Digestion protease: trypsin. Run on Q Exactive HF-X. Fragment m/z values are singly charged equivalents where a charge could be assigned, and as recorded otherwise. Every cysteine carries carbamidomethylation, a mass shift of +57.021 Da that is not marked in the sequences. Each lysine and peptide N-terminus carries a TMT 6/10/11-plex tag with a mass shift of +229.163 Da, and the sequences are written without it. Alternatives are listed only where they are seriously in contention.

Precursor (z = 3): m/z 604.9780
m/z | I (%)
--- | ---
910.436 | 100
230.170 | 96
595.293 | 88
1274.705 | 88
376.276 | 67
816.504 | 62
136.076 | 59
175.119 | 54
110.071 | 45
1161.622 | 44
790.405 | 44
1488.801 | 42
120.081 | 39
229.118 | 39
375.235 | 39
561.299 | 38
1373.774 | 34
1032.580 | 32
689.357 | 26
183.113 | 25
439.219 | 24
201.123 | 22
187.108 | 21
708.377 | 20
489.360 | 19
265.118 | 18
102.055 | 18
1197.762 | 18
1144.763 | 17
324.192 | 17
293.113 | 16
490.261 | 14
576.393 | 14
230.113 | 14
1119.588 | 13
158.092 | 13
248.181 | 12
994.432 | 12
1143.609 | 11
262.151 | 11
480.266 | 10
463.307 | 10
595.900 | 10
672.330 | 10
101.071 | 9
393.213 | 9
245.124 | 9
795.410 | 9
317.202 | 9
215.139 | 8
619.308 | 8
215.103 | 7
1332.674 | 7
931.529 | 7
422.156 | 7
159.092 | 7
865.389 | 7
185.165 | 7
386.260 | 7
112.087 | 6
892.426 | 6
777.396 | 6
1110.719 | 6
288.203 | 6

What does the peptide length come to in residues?
Length: 14 residues.

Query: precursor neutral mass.
In daltons, 1811.912, from (m/z − 1.00728) × 3.

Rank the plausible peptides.
SYDLSDITQADLSR 0.99

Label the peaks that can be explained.
b6 910.44, tag ion 230.17, b3 595.29, immonium Y 136.08, y1 175.12, y7 790.41, y3 375.24, y5 561.30, y6 689.36, b4 708.38, y4 490.26, y1-NH3 158.09, y2 262.15, b2 480.27, y6-NH3 672.33, immonium Q 101.07, y2-NH3 245.12, b5 795.41, b1 317.20, immonium R-NH3 112.09, b6-H2O 892.43, b5-H2O 777.40

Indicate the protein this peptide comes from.
Leucine-rich repeat and calponin homology domain-containing protein 4 (LRCH4, O75427), residues 64 to 77.